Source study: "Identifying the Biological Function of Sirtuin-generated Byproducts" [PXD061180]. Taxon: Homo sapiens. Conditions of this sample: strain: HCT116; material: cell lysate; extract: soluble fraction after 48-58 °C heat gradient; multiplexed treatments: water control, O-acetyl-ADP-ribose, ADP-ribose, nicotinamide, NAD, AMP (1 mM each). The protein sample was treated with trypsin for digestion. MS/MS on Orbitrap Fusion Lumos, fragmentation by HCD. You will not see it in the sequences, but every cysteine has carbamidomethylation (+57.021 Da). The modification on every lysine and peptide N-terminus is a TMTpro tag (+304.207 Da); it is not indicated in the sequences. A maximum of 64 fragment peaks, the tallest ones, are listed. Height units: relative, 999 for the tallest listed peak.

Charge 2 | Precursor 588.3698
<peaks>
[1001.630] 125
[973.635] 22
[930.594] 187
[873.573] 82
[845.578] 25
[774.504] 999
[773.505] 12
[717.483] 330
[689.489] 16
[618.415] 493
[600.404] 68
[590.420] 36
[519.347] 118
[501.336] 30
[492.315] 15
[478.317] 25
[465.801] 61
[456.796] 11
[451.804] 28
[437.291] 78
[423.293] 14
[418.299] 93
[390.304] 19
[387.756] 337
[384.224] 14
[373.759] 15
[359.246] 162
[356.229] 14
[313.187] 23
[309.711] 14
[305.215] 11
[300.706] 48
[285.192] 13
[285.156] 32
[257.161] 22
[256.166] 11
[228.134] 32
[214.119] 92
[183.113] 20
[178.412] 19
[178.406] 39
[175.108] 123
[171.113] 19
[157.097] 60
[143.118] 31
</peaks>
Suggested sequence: ITVVGVGAVG
Confidence: very strong
PTMs: only the fixed ones; Error: +0.4 ppm; Intensity explained: 76%; Backbone bonds with an ion: 8 of 9; Protein match: L-lactate dehydrogenase A chain (LDHA, P00338); Residues: 23-32; Cleavage: one end was not made by the enzyme; Residues the ladder does not order: V9-G10
Interpreted peaks: 143.118 (int. AV-CO), 157.097 (y2-H2O), 171.113 (int. AV), 175.108 (y2), 214.119 (int. GVG), 228.134 (y3-H2O), 256.166 (int. VVG), 285.156 (y4-H2O), 305.215 (cleaved tag), 313.187 (int. VGVG), 390.304 (a1), 418.299 (b1), 501.336 (b2-H2O), 519.347 (b2), 590.420 (a3), 600.404 (b3-H2O), 618.415 (b3), 689.489 (a4), 717.483 (b4), 774.504 (b5), 845.578 (a6), 873.573 (b6), 930.594 (b7), 973.635 (a8), 1001.630 (b8)